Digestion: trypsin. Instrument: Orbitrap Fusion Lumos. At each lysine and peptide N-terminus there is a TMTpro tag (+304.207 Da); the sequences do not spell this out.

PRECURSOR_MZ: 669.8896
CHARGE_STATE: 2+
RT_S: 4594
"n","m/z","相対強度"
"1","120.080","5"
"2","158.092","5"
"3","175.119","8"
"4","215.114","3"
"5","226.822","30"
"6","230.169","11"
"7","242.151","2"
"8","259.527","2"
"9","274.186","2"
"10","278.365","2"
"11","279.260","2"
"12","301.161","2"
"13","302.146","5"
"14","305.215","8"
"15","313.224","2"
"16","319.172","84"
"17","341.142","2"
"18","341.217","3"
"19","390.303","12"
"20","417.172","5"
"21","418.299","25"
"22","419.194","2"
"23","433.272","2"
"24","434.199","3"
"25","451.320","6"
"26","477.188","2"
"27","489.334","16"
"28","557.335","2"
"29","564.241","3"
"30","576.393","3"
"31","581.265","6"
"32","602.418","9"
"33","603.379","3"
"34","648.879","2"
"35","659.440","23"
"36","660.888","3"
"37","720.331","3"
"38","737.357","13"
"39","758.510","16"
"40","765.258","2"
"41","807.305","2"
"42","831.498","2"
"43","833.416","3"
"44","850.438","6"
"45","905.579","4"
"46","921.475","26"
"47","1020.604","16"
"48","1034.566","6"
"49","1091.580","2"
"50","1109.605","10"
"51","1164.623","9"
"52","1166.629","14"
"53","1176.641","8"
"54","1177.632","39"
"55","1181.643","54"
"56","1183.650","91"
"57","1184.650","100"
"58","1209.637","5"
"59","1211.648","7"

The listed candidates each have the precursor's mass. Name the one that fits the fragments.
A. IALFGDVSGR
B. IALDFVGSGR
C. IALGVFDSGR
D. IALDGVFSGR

C

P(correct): 99%
Fragment matches: immonium F (120.08), y(1)-17 (158.09), y(1) (175.12), y(2)-17 (215.11), internal ALG (242.15), y(3)-18 (301.16), y(3)-17 (302.15), whole tag (305.22), y(3) (319.17), internal ALGV (341.22), a(1) (390.30), y(4)-17 (417.17), b(1) (418.30), internal GVFD (419.19), y(4) (434.20), b(2) (489.33), y(5)-17 (564.24), y(5) (581.27), b(3) (602.42), b(4) (659.44), parent-18^2 (660.89), y(7)-17 (720.33), y(7) (737.36), b(5) (758.51), y(8)-17 (833.42), y(8) (850.44), b(6) (905.58), y(9) (921.48), b(7) (1020.60)